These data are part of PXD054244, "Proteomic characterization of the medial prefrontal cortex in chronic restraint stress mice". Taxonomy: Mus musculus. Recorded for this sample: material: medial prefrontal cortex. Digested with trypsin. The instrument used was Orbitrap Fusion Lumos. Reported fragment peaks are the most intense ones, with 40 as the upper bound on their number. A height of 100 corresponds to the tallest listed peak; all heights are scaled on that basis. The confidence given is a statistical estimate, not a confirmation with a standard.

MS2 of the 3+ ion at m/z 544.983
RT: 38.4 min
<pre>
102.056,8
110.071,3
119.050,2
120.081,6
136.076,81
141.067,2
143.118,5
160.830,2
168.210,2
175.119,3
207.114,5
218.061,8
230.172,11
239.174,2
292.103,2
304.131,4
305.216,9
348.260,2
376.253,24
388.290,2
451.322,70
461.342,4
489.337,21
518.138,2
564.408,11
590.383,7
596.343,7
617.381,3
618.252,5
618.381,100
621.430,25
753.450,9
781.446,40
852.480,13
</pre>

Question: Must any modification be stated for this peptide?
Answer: Yes (a TMTpro tag on the N-terminus, carbamidomethylation on C6 and a TMTpro tag on K9).

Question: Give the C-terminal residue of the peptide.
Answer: K (lysine).

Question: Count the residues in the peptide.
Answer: Length: 9 residues.

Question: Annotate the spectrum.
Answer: y1 451.32, y2 564.41, y3 621.43, b1 376.25, b2 489.34, b3 618.38, b4 781.45, b5 852.48, a1 348.26, a2 461.34, a3 590.38, a4 753.45, internal C[Carbamidomethyl]G 218.06, imm. E 102.06, imm. Y 136.08, intact tag 305.22

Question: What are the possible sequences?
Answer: [TMTpro]-ALEYAC[Carbamidomethyl]GIK[TMTpro] (99%)

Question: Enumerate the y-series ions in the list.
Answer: y1, y2 and y3.